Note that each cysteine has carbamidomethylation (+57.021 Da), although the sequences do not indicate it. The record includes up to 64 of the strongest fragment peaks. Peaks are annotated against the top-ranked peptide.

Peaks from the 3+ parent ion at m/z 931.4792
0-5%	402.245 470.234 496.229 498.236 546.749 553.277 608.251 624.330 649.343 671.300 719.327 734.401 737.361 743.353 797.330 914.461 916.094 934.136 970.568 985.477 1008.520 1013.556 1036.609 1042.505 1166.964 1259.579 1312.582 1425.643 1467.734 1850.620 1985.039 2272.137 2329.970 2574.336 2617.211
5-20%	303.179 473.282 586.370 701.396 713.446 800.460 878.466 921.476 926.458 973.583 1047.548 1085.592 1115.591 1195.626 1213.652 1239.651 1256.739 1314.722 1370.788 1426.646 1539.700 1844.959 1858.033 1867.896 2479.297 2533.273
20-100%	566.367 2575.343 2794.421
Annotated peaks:
  303.18 y3
  402.25 y4
  473.28 y5
  586.37 y6
  649.34 y13-NH3++
  701.40 y7
  737.36 b6
  800.46 y8
  921.48 b8
  970.57 y10
  1008.52 b9
  1085.59 y11
  1195.63 y12-H2O
  1213.65 y12
  1314.72 y13
  1985.04 y20
  2533.27 y25-H2O
Call: LQYFGQALSGGQDLTQDGLVDLAVGAR
Confidence: near certain, 99%
Next best: none
Formula: C122H194N34O41
Calculated mass: 2791.4141 Da
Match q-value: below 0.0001
Protein: Integrin alpha-X (ITGAX, P20702)
Species: Homo sapiens
Observed mass: 2791.416 Da
Order taken from the database: L1-Q6, G10-L14, G18-L19, G25-R27

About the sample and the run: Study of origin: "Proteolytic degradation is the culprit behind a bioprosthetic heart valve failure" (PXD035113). This sample is of Homo sapiens origin. Enzymatic digestion was performed using trypsin. Recorded on maXis.